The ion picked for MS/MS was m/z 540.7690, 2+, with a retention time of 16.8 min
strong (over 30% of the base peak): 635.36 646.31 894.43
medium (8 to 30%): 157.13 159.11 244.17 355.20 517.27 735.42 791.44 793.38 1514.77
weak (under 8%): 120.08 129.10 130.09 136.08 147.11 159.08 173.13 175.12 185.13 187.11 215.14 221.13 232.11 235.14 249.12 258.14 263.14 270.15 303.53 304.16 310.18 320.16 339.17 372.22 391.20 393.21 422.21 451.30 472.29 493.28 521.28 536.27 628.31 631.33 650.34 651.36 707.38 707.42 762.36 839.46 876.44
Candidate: SVTFENVER
How sure: 99%
Mods: none
Theoretical neutral mass: 1079.5247 Da
Bonds covered: 6 of 8
Protein's organism: Chlamydomonas reinhardtii
Precursor neutral mass: 1079.523 Da
Peak assignments:
175.12	y1
304.16	y2
517.27	y4
646.31	y5
793.38	y6
894.43	y7
187.11	b2
270.15	b3-H2O
159.11	a2
221.13	internal TF-CO
249.12	internal TF
120.08	immonium F

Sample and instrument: The sample material stems from Chlamydomonas reinhardtii. Experimental condition: material: cells, membrane-enriched pellet; treatment: control (UV-B blocked); time: 16 h; medium: High Salt Medium. Enzyme used for proteolysis: trypsin. Measured on Q Exactive HF.